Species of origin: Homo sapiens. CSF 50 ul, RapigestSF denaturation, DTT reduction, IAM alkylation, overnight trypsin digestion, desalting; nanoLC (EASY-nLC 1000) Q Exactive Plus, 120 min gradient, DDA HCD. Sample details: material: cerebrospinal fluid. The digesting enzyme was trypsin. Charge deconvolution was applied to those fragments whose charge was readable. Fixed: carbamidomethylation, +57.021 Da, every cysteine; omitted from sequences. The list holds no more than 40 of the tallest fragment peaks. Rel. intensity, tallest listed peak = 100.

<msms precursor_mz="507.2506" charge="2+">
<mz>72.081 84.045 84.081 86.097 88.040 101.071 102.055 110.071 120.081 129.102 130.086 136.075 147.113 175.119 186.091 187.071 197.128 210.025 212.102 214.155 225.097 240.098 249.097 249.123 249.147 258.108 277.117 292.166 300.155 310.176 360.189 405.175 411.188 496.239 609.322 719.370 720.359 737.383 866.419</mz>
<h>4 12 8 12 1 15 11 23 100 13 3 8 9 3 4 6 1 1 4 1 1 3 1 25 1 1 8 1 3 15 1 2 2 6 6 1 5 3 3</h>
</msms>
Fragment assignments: 147.113 -> y1 +K | 310.176 -> y2 +Y | 496.239 -> y4 +GE | 609.322 -> y5 +L | 737.383 -> y6 +Q | 866.419 -> y7 +E | 277.117 -> b2 +FE | 405.175 -> b3 +Q | 129.102 -> y1-H2O | 130.086 -> y1-NH3 | 292.166 -> y2-H2O | 719.370 -> y6-H2O | 720.359 -> y6-NH3 | 360.189 -> y6-H2O++ | 249.123 -> a2 | 187.071 -> internal GE | 240.098 -> internal EQ-H2O | 258.108 -> internal EQ | 300.155 -> internal LGE | 84.045 -> E-H2O immonium | 84.081 -> K-NH3 immonium | 86.097 -> L/I immonium | 101.071 -> Q immonium | 102.055 -> E immonium | 120.081 -> F immonium | 136.075 -> Y immonium
Peptide: FEQLGEYK
Confidence: 99%
Could also be: none
Chemical formula: C47H68N10O15 | Calculated monoisotopic mass: 1012.4866 Da | Precursor mass error: +0.1 ppm | Explained intensity: 86% | Backbone bonds with an ion: 6 of 7 | Source protein: Albumin (ALB, P02768) | Location: 419-426 | Taxon: Homo sapiens | Specificity: one end was not made by the enzyme